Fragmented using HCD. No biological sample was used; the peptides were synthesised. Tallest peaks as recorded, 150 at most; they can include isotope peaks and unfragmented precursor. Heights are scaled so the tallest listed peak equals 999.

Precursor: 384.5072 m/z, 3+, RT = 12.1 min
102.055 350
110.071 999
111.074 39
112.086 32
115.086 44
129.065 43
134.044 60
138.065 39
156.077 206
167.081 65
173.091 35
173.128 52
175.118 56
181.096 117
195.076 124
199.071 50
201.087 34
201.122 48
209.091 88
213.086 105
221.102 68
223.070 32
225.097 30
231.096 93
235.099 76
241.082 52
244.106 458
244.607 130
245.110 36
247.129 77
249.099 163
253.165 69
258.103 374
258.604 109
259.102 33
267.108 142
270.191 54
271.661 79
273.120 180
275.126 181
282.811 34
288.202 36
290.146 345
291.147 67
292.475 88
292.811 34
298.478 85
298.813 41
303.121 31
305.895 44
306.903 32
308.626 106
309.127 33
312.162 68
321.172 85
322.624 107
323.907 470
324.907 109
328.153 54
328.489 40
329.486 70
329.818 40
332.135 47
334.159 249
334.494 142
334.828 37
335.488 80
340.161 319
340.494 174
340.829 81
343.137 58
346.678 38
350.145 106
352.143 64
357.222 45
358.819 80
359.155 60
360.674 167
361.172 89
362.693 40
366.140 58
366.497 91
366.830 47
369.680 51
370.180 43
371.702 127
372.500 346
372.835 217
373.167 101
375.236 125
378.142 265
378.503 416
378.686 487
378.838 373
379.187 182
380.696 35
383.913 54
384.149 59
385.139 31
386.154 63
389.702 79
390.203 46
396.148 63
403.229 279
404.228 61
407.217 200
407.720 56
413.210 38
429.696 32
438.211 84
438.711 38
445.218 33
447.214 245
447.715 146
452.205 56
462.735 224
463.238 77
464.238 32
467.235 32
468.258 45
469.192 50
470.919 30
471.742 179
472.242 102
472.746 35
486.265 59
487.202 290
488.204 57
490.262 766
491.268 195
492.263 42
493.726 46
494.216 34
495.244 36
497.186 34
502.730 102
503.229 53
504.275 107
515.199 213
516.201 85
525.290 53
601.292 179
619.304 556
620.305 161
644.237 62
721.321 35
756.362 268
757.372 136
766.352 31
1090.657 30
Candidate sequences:
1. EEHHESIRD (confidence 99%)
Modified residues: none | Chemical formula: C46H70N16O19 | Precursor mass error: -0.5 ppm
Fragment assignments:
m/z 110.071: immonium H
m/z 490.262: y4+
m/z 619.304: y5+
m/z 378.686: y6++
m/z 378.503: parent-H2O+++
m/z 258.103: b4-H2O++
m/z 378.838: parent-H2O+++ M+1
m/z 102.055: a1+
m/z 290.146: y2+
m/z 403.229: y3+
m/z 756.362: y6+
m/z 378.142: b3-H2O+
m/z 447.214: y7++
m/z 515.199: b4-H2O+
m/z 491.268: y4+ M+1
m/z 379.187: y6++ M+1
m/z 275.126: int HH
m/z 273.120: y2-NH3+
m/z 601.292: y5-H2O+
m/z 620.305: y5+ M+1
m/z 447.715: y7++ M+1
m/z 267.108: b4++
m/z 258.604: b4-H2O++ M+1
m/z 322.624: b5-H2O++
m/z 502.730: y8-H2O++
m/z 231.096: a2+
m/z 516.201: b4-H2O+ M+1
m/z 298.478: y7+++
m/z 438.211: y7-H2O++
m/z 247.129: int HH-CO
m/z 291.147: y2+ M+1
m/z 396.148: b3+
m/z 644.237: b5-H2O+
m/z 134.044: y1+
m/z 486.265: int ESIR
m/z 366.140: b6-H2O++
m/z 270.191: int IR
m/z 503.229: y8-H2O++ M+1
m/z 241.082: b2-H2O+
m/z 173.128: int SI-CO
m/z 369.680: y6-H2O++
m/z 201.122: int SI
m/z 357.222: int SIR
m/z 370.180: y6-H2O++ M+1
m/z 298.813: y7+++ M+1
m/z 111.074: immonium H M+1
m/z 438.711: y7-H2O++ M+1
m/z 112.086: immonium R-NH3